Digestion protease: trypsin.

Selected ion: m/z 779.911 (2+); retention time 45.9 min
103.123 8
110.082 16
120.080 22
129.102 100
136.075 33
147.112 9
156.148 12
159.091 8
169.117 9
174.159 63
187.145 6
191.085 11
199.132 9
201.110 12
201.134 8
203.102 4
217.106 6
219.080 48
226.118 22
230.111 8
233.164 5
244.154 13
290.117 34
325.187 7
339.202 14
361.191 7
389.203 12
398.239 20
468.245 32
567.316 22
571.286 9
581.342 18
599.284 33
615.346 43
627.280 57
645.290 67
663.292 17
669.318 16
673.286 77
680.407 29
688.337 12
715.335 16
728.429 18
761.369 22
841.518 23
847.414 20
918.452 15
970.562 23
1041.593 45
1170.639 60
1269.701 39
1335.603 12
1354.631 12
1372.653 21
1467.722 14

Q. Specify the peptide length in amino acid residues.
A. A total of 14 residues.

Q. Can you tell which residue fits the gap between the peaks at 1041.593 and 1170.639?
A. Gap 129.046: glutamate (E), residue mass 129.043.

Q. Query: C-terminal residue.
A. It is arginine (R).

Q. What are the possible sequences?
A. M(ox)AAVEAQ(deam)LLPETLR [very high, 99%]

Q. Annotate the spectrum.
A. {"615.346": "y5", "728.429": "y6", "841.518": "y7", "970.562": "y8", "1041.593": "y9", "1170.639": "y10", "1269.701": "y11", "219.080": "b2", "290.117": "b3", "226.118": "b3-64", "325.187": "b4-64", "191.085": "a2"}

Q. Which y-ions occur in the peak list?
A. y5, y6, y7, y8, y9, y10 and y11.

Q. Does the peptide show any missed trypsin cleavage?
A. Zero.

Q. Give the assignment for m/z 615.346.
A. At m/z 615.346 the ion is y5, which denotes the last 5 residues (PETLR), charge 1+.

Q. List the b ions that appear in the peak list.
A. b2 and b3.